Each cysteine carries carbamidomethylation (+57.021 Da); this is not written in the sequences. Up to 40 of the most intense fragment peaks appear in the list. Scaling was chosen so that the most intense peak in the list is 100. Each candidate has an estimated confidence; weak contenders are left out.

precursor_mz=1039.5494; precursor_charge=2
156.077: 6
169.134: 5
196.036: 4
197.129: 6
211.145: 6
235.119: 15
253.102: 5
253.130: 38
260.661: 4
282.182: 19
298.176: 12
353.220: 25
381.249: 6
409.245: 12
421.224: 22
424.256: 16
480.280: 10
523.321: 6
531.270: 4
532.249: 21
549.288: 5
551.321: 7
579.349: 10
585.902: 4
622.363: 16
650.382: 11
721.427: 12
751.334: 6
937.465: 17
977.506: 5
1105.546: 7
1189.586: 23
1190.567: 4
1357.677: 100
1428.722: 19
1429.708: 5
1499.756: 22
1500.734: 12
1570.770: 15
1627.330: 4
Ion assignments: 156.077 y1, 169.134 a2, 197.129 b2, 211.145 PL internal, 235.119 y2-H2O, 253.130 y2, 282.182 PLA internal, 298.176 b3, 353.220 PLAA internal, 409.245 PTPL internal, 421.224 y4, 424.256 PLAAA internal, 480.280 PTPLA internal, 532.249 y5-NH3, 549.288 y5, 551.321 PTPLAA internal, 579.349 b6, 650.382 b7, 721.427 b8, 751.334 y7, 977.506 y9, 1189.586 y11, 1357.677 y13, 1428.722 y14, 1499.756 y15, 1570.770 y16
First choice: VPTPLAAAPAPDLLSDQPAPH
How sure: almost certain
PTMs: none; Molecular formula: C94H148N24O29; Mass error: -0.1 ppm; Matched intensity: 82%; Bond coverage: 13 of 20; Protein: Microtubule-associated protein 1A-like (LOC113508695, A0A7E5X2Y6); Protein positions: 1374-1394; Protein's organism: Trichoplusia ni; Measured neutral mass: 2077.084 Da

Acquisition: The study's record names Spodoptera frugiperda and Trichoplusia ni. Proteins were cut into peptides with trypsin. Note that fragments of known charge are reported as if singly charged.